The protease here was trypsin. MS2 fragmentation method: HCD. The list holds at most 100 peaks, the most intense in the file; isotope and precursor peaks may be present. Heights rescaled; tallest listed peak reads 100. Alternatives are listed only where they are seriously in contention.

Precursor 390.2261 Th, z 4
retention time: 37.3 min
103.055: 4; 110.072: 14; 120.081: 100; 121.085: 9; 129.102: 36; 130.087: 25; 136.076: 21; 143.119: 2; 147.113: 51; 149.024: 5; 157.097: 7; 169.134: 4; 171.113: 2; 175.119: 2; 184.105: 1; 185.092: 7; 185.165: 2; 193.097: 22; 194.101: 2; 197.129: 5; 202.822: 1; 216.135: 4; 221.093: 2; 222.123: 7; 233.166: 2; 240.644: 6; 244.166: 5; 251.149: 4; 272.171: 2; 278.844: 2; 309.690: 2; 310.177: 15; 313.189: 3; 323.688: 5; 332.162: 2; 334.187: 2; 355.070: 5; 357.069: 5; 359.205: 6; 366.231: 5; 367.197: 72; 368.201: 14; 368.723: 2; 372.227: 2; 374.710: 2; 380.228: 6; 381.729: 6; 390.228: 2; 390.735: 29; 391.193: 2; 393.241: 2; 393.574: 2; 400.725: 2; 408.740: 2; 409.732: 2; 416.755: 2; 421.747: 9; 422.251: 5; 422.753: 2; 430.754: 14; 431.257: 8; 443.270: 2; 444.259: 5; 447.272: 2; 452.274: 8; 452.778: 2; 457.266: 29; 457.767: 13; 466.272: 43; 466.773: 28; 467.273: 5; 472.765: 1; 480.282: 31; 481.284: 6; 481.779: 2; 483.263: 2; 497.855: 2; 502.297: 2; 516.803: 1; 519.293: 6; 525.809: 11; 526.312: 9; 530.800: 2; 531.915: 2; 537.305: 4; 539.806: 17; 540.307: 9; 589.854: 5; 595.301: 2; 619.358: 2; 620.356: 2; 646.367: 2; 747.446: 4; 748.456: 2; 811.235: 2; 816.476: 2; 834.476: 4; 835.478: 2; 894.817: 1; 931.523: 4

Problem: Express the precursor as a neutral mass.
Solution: 1556.875 Da; that is (m/z − 1.00728) times 4.

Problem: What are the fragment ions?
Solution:
147.11: y1+ +K
244.17: y2+ +P
430.75: y7++
931.52: y8+ +A
466.27: y8++
539.81: y9++ +F
480.28: b4+
129.10: y1-H2O+
130.09: y1-NH3+
421.75: y7-H2O++
457.27: y8-H2O++
530.80: y9-H2O++
390.23: precursor++++
169.13: int. PV-CO
197.13: int. PV
216.14: int. SK
313.19: int. SKP
120.08: immonium F
121.09: immonium F M+1
422.25: y7-H2O++ M+1
422.75: y7-H2O++ M+2
431.26: y7++ M+1
457.77: y8-H2O++ M+1
466.77: y8++ M+1
467.27: y8++ M+2
481.28: b4+ M+1
540.31: y9++ M+1

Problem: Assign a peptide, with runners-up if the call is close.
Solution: (+42.01)-QLPVFAKIC(+57.02)SKPK
Posterior probability: 95%

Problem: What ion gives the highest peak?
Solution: Identity of m/z 120.081: immonium F - the immonium ion of phenylalanine.

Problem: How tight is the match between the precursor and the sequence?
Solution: The calculated m/z equals 390.2260; accordingly, the error equals +0.3 ppm.

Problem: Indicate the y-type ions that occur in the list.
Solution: y1, y2, y7, y8 and y9.

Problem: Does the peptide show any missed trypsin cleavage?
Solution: 1; cleavage was missed after K7.